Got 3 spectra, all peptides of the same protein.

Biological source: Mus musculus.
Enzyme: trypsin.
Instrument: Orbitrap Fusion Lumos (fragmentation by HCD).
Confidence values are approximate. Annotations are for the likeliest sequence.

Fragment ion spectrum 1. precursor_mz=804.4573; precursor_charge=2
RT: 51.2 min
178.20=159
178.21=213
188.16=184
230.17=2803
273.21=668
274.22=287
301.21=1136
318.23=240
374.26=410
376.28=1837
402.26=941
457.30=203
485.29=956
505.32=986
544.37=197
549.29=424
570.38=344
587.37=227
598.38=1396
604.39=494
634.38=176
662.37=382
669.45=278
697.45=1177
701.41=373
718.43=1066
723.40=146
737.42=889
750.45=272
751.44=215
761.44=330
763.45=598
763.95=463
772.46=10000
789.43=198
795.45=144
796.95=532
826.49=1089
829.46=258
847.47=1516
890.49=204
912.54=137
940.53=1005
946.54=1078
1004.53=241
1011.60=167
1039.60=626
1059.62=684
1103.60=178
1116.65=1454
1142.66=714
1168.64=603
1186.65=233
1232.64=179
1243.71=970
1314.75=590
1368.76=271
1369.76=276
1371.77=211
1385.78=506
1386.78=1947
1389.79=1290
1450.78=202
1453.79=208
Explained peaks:
  230.17 tag ion
  273.21 a1+
  301.21 b1+
  374.26 a2+
  376.28 y1+
  402.26 b2+
  485.29 b3-CH4SO+
  505.32 y2+
  549.29 b3+
  598.38 b4-CH4SO+
  604.39 y3+
  634.38 a4+
  662.37 b4+
  697.45 b5-CH4SO+
  701.41 y4-NH3+
  718.43 y4+
  761.44 b5+
  772.46 parent-CH4SO++
  795.45 parent-H2O++
  826.49 b6-CH4SO+
  829.46 y5-H2O+
  847.47 y5+
  890.49 b6+
  940.53 b7-CH4SO+
  946.54 y6+
  1004.53 b7+
  1039.60 b8-CH4SO+
  1059.62 y7+
  1103.60 b8+
  1142.66 y8-CH4SO+
  1168.64 b9-CH4SO+
  1232.64 b9+
  1243.71 y9-CH4SO+
Best candidate: [+229.1629]-ATM[+15.9949]LVENVEK[+229.1629]
How sure: near certain
Other contenders: none in contention

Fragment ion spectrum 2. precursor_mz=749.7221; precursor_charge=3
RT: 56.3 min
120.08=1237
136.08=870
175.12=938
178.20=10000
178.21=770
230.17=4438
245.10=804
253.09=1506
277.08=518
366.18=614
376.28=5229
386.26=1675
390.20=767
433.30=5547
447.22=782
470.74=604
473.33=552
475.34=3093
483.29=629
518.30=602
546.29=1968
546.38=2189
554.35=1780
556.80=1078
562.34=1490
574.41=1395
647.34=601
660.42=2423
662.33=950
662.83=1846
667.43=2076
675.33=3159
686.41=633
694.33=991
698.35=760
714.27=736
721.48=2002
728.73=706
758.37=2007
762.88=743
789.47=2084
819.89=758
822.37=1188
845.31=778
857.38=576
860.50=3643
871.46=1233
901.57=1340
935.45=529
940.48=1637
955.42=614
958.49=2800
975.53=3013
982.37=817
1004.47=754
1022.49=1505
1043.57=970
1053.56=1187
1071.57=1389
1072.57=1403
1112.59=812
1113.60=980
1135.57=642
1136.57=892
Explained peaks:
  230.17 tag ion
  253.09 internal HD
  277.08 internal EM[+15.9949]
  366.18 internal LHD
  376.28 y1+
  390.20 b1+
  433.30 y2+
  447.22 b2+
  518.30 a3+
  546.29 b3+
  546.38 y3+
  556.80 y8++
  647.34 a4+
  660.42 y4+
  675.33 b4+
  694.33 b10++
  758.37 b5-CH4SO+
  789.47 y5+
  822.37 b5+
  860.50 y6+
  871.46 b6-CH4SO+
  935.45 b6+
  958.49 b7-CH4SO+
  975.53 y7+
  1004.47 b7-H2O+
  1022.49 b7+
  1071.57 b8-CH4SO+
  1072.57 b8-CH4SO+ isotope
  1112.59 y8+
  1113.60 y8+ isotope
  1135.57 b8+
  1136.57 b8+ isotope
Best candidate: [+229.1629]-C[+57.0215]GVEM[+15.9949]LSLHDAENIGK[+229.1629]
How sure: near certain
Other contenders: none in contention

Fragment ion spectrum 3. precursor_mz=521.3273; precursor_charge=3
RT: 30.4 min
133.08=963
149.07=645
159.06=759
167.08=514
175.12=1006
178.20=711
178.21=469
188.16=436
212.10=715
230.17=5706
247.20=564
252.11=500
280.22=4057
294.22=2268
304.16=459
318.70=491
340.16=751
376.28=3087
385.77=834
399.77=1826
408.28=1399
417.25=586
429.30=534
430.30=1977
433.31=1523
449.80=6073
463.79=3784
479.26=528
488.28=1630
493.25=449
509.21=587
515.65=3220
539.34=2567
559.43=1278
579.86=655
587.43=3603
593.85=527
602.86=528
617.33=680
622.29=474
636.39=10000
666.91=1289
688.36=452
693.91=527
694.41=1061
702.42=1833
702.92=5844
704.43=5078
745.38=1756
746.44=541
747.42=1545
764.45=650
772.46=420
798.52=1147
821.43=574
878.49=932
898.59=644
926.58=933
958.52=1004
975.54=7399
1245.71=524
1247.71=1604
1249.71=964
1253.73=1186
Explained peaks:
  212.10 internal PN
  230.17 tag ion
  294.22 b1++
  318.70 y3++
  340.16 internal PNQ
  376.28 y1+
  399.77 b3++
  463.79 b4++
  488.28 y6++
  515.65 parent-NH3+++
  539.34 y2+
  559.43 a1+
  587.43 b1+
  593.85 b6++
  636.39 y3+
  746.44 y4-H2O+
  747.42 y4-NH3+
  764.45 y4+
  798.52 b3+
  878.49 y5+
  898.59 a4+
  926.58 b4+
  958.52 y6-NH3+
  975.54 y6+
Best candidate: [+229.1629]-K[+229.1629]PNQPYK[+229.1629]
How sure: near certain
Other contenders: none in contention

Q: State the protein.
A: Long-chain-fatty-acid--CoA ligase 5 (Acsl5, Q8JZR0).

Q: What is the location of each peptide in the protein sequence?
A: KPNQPYK (98-104), ATMLVENVEK (191-200), CGVEMLSLHDAENIGK (226-241).

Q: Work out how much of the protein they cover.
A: Coverage by residue: 33 of 683 (5%).